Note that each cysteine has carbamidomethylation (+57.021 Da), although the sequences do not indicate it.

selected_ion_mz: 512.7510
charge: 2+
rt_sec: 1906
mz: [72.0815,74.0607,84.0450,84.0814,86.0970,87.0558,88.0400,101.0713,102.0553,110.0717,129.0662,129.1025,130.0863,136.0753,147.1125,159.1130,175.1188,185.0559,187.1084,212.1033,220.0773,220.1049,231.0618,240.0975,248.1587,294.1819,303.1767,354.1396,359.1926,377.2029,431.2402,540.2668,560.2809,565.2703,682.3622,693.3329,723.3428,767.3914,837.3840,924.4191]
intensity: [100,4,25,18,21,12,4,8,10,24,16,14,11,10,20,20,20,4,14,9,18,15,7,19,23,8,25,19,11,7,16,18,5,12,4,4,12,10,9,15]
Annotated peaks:
- imm E-H2O, 84.0450
- y2, 248.1587
- imm L/I, 86.0970
- y1, 147.1125
- b3-H2O, 354.1396
- b2-H2O, 240.0975
- y4, 540.2668
- imm K-NH3, 84.0814
- y1-H2O, 129.1025
- imm N, 87.0558
- y3-H2O, 359.1926
- y1-NH3, 130.0863
- y6, 767.3914
- imm Y, 136.0753
- a1, 102.0553
- imm Q, 101.0713
- y3, 377.2029
- imm T, 74.0607
Plausible peptides:
  EQNLYETK, 99%
PTMs: none; Elemental formula: C44H69N11O17; Precursor error: +0.2 ppm; Measured neutral mass: 1023.487 Da; Order not fixed by the main ion series: E1-Q2, N3-L4

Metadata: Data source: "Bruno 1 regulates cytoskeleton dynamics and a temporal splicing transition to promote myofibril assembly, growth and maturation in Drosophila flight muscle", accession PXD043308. Sample from Drosophila melanogaster. Experimental condition: material: flight muscle. Proteolytic enzyme: trypsin. The fragmentation method was HCD, and the measurements were made on Q Exactive HF.